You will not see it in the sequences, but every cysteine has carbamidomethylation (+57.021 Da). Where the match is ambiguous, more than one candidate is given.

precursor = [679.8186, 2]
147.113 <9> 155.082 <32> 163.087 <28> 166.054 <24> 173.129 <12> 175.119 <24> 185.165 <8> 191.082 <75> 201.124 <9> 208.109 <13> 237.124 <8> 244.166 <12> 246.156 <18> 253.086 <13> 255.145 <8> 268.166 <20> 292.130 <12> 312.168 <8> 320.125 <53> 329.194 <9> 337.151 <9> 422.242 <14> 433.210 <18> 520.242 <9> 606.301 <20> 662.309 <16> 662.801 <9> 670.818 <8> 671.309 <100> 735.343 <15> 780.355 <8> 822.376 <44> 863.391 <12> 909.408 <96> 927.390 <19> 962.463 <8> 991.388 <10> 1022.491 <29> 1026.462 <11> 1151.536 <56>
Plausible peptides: unidentified

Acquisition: Source species: Bombyx mori. Sample conditions: material: whole animal; time: pupa, day 3 post-pupation; stage: pupa. Proteins were proteolysed with trypsin. Instrument = Orbitrap Exploris 480; fragmentation = HCD.